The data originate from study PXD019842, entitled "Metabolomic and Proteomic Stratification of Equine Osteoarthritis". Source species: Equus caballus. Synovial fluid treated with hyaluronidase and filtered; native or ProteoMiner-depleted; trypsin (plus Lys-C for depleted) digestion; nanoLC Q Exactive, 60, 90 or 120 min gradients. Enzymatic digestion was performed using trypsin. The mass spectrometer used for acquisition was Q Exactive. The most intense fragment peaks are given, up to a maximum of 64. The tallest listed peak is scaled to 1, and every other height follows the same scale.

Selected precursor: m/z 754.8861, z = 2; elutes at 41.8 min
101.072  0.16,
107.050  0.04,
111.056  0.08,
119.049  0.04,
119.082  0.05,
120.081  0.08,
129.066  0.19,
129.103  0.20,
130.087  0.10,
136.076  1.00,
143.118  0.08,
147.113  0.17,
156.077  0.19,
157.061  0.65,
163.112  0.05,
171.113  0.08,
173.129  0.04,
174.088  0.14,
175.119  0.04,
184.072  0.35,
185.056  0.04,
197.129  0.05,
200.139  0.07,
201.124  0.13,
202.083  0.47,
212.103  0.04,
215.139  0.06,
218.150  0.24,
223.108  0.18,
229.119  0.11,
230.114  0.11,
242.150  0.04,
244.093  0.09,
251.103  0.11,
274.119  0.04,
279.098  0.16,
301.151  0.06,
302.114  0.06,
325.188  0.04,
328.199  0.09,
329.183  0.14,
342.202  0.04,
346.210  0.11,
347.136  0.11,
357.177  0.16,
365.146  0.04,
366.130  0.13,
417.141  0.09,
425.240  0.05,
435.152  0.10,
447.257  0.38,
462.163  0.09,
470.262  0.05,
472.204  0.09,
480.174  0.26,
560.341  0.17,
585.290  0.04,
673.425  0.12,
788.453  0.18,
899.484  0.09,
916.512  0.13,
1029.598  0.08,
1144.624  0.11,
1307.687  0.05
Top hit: (cam)-GSYDLQDLLTQAK
P(correct): 0.70
Peaks accounted for:
y1: 147.113
y2: 218.150
y3: 346.210
y4: 447.257
y5: 560.341
y6: 673.425
y7: 788.453
y8: 916.512
y9: 1029.598
y10: 1144.624
y11: 1307.687
b2: 202.083
b3: 365.146
b4: 480.174
y1-H2O: 129.103
y1-NH3: 130.087
y2-H2O: 200.139
y2-NH3: 201.124
y3-H2O: 328.199
y3-NH3: 329.183
y8-NH3: 899.484
b2-H2O: 184.072
b3-H2O: 347.136
b4-H2O: 462.163
a2: 174.088
internal LT-H2O: 197.129
internal TQ-H2O: 212.103
internal LT: 215.139
internal SY-CO: 223.108
internal DL: 229.119
internal TQ: 230.114
internal LQ: 242.150
internal QD: 244.093
internal SY: 251.103
internal YD: 279.098
internal TQA: 301.151
internal DLL: 342.202
internal DLQ: 357.177
internal SYD: 366.130
internal LQDL: 470.262
internal DLQD: 472.204
imm Q: 101.072
imm Y: 136.076